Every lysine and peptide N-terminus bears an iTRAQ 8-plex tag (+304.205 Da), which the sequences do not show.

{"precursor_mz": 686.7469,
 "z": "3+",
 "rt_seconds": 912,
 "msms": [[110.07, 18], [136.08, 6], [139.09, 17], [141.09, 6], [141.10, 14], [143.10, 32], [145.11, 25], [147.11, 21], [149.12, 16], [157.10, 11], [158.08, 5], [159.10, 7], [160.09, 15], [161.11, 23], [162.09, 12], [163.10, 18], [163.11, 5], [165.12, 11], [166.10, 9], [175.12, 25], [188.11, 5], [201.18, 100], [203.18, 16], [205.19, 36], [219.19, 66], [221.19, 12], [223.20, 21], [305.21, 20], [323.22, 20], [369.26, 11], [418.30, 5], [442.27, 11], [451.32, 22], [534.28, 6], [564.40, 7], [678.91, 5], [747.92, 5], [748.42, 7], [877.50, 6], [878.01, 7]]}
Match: KTIQGDAGDLK
Probability: 0.90
Molecular formula: C69[13C]21H156N23[15N]3O27
Precursor error: -2.9 ppm
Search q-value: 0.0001
Precursor neutral mass: 2057.219 Da
Interpreted peaks: 305.21 = cleaved tag, 369.26 = b1(2+), 451.32 = y1, 564.40 = y2, 747.92 = b9(2+), 748.42 = b9(2+) M+1

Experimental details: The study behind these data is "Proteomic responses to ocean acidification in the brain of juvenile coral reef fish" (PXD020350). organism=Acanthochromis polyacanthus. Conditions of this sample: material: whole brain; time: juvenile, 5 weeks old; extract: protein, tryptic peptides, SCX fractionated; mixed channels: control and elevated CO2 (short-term, long-term, inter-generational) for sensitive and tolerant parental phenotypes. Proteins were proteolysed with trypsin. The mass spectrometer was Q Exactive HF.